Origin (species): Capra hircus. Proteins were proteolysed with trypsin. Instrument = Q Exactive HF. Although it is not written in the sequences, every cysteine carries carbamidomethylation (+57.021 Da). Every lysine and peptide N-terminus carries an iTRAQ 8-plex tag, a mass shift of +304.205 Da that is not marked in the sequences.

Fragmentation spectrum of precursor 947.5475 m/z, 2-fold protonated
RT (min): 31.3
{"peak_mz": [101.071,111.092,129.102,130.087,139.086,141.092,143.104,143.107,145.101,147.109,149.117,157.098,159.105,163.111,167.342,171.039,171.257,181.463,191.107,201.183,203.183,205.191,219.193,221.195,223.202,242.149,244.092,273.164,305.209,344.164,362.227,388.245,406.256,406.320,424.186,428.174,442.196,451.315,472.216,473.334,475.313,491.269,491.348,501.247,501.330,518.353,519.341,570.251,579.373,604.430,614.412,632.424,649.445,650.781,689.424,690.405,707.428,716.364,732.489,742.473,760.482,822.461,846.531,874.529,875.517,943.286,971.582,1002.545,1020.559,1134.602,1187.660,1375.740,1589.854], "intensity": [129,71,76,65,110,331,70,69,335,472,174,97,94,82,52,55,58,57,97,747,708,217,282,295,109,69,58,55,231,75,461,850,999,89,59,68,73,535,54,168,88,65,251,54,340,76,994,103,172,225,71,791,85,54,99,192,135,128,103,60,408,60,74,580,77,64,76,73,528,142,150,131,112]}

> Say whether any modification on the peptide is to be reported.
None.

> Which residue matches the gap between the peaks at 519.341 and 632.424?
Delta = 113.083; match: leucine or isoleucine (L/I) (residue mass 113.084).

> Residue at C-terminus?
Lysine, K.

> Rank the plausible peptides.
TIIQNPTDQQK, probability 99%

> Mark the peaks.
- 101.071: immonium Q
- 242.149: int(IQ)
- 244.092: int(DQ)
- 305.209: cleaved tag
- 406.256: b1
- 428.174: int(NPTD)
- 451.315: y1
- 491.348: a2
- 501.330: b2-H2O
- 519.341: b2
- 570.251: int(PTDQQ)
- 579.373: y2
- 604.430: a3
- 614.412: b3-H2O
- 632.424: b3
- 689.424: y3-H2O
- 690.405: y3-NH3
- 707.428: y3
- 732.489: a4
- 742.473: b4-H2O
- 760.482: b4
- 822.461: y4
- 846.531: a5
- 874.529: b5
- 971.582: b6
- 1002.545: y6-H2O
- 1020.559: y6
- 1134.602: y7
- 1187.660: b8
- 1375.740: y9

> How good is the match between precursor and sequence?
By calculation the m/z is 947.5463, which means an error of +1.2 ppm.